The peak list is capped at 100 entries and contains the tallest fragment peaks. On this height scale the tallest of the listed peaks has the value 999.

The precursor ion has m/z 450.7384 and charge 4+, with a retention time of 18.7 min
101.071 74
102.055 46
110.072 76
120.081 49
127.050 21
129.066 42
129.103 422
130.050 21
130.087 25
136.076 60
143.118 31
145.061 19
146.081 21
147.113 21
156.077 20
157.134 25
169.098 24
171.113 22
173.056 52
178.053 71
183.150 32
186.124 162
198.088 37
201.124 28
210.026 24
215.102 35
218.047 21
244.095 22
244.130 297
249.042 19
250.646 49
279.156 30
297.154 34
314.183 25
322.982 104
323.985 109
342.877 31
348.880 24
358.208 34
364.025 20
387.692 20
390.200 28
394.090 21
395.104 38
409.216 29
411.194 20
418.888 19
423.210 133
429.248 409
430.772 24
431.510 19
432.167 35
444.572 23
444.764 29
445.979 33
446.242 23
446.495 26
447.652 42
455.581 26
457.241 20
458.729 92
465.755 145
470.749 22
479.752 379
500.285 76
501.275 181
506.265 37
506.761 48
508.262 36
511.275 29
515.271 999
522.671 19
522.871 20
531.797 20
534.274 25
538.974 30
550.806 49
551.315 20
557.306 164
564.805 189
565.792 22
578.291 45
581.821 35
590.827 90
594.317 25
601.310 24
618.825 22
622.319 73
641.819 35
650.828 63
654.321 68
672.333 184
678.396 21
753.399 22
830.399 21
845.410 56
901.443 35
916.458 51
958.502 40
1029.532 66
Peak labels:
244.130	y3 +PGA
429.248	y5 +GK
500.285	y6 +A
250.646	y6^2+
557.306	y7 +G
279.156	y7^2+
672.333	y8 +D
186.124	b2 +KG
387.692	b7^2+
845.410	b8 +A
423.210	b8^2+
958.502	b9 +L
479.752	b9^2+
1029.532	b10 +A
515.271	b10^2+
564.805	b11^2+ +V
622.319	b12^2+ +D
650.828	b13^2+ +G
129.066	y2-18
654.321	y8-18
169.098	b2-17
297.154	b3-18
470.749	b9-18^2+
506.265	b10-18^2+
506.761	b10-17^2+
641.819	b13-18^2+
143.118	AV-28 internal
145.061	DG-28 internal
171.113	AV internal
173.056	DG internal
215.102	VD internal
244.095	DGA internal
314.183	GAGK internal
102.055	imm E
Proposed peptide: KGESRSEALAVDGAGKPGA
Reliability: very high, 99%
Formula: C74H126N24O28 | Calculated mass: 1798.9173 Da | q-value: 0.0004 | From protein: Chromogranin-A (CHGA, P10645) | Position in protein: 267-285 | Species: Homo sapiens | Observed mass: 1798.924 Da | Order not shown by the fragments: K1-G2, E3-E7, G15-K16, P17-A19

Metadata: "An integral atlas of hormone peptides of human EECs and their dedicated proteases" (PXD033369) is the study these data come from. Species: Homo sapiens. Recorded for this sample: genotype: wild type. No enzymatic digestion preceded the measurement of these peptides. The data come from Orbitrap Exploris 480.